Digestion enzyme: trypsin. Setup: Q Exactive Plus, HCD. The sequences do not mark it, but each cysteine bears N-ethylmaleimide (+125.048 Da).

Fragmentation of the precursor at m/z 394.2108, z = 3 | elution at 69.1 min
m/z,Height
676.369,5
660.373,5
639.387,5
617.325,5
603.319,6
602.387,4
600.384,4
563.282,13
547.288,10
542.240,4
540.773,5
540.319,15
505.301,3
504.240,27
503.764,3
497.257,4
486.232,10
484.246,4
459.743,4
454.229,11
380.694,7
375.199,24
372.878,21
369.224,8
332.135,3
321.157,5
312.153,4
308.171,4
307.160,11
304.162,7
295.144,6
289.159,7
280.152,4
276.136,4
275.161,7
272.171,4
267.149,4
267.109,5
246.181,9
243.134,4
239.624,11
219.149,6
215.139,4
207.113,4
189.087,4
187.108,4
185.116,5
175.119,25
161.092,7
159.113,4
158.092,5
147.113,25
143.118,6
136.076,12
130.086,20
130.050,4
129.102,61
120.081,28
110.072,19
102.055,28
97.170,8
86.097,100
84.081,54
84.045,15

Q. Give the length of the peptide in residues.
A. Number of residues: 9.

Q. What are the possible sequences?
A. HEM(ox)KVFFVK - 0.99

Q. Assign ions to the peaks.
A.
129.102: y1-H2O
84.081: immonium K-NH3
102.055: immonium E
120.081: immonium F
147.113: y1
372.878: precursor-CH4SO+++
130.086: y1-NH3
110.072: immonium H
84.045: immonium E-H2O
540.319: y4
246.181: y2
267.109: b2
321.157: b5++
639.387: y5
542.240: b4
312.153: b5-H2O++

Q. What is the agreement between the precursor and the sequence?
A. Using the theoretical m/z of 394.2110, one obtains an error of -0.4 ppm.

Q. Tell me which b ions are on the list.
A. b2, b4 and b5.

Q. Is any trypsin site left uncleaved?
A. Yes: after K4 (1 in all).